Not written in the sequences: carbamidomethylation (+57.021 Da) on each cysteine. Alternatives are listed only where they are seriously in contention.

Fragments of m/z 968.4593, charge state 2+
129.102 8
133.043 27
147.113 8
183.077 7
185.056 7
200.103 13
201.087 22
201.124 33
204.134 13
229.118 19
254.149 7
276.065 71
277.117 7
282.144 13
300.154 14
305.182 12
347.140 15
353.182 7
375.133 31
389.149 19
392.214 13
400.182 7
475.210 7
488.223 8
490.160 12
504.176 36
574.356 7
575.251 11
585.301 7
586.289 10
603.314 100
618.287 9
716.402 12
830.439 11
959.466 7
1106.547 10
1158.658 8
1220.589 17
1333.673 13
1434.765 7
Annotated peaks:
* 147.113 = y1
* 204.134 = y2
* 305.182 = y3
* 392.214 = y4
* 603.314 = y6
* 830.439 = y8
* 1106.547 = y10
* 1220.589 = y11
* 1333.673 = y12
* 229.118 = b2
* 389.149 = b3
* 504.176 = b4
* 129.102 = y1-H2O
* 585.301 = y6-H2O
* 586.289 = y6-NH3
* 201.124 = a2
* 276.065 = int CD
* 277.117 = int FE
* 375.133 = int CDV
* 400.182 = int PNST
* 133.043 = Imm-C(cam)
Leading candidate: DICDVINFENLPNSTGK (confidence 0.99)
Mods: only the fixed ones
Elemental formula: C82H130N22O30S
Theoretical neutral mass: 1934.9044 Da
Share of listed intensity explained: 71%
Precursor neutral mass: 1934.904 Da

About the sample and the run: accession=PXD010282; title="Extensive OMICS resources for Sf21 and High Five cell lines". The study covers Spodoptera frugiperda and Trichoplusia ni. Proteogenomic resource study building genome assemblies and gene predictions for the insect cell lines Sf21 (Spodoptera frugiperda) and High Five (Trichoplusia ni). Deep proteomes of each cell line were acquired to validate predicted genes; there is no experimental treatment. Recorded for this sample: strain: Sf21; material: cells; extract: tryptic peptides, high pH reversed-phase prefractionated; method: MaxQuant Andromeda peak list, HCD FTMS. Protein digestion was performed with trypsin. Note that fragments of known charge are reported as if singly charged.